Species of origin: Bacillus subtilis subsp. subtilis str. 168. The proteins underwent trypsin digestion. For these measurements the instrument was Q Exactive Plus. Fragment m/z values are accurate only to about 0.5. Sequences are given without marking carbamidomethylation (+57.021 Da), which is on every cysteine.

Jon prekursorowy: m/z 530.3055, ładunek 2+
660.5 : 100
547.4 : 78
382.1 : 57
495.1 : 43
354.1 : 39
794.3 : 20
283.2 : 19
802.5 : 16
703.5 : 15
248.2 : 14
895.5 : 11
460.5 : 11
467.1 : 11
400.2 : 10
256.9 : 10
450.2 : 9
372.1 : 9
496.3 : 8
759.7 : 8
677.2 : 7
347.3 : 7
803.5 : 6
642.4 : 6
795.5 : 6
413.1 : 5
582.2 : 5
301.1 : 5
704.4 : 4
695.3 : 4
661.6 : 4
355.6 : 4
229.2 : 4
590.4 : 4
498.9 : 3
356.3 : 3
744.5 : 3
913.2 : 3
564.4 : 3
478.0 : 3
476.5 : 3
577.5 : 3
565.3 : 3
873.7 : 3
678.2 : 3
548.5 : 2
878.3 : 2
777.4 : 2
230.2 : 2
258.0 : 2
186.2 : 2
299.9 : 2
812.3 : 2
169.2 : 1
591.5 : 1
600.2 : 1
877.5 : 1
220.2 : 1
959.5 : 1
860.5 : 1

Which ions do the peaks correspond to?
  248.2 y2 +TK
  347.3 y3 +V
  460.5 y4 +L
  547.4 y5 +S
  660.5 y6 +L
  759.7 y7 +V
  873.7 y8 +N
  301.1 b3 +EGN
  400.2 b4 +V
  642.4 y6-H2O
  283.2 b3-H2O
  382.1 b4-H2O
  895.5 b9-H2O
  548.5 y5 iso1
  661.6 y6 iso1

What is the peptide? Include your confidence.
EGNVLSLVTK
Probability correct: 99%
Not ruled out: none in contention

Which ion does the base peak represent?
m/z 660.5 is labelled y6, which refers to the last 6 residues (LSLVTK), charge 1+.

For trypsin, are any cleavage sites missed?
No missed sites.

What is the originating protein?
Probable ATP-dependent RNA helicase YfmL (yfmL, O34750), residues 337 to 346.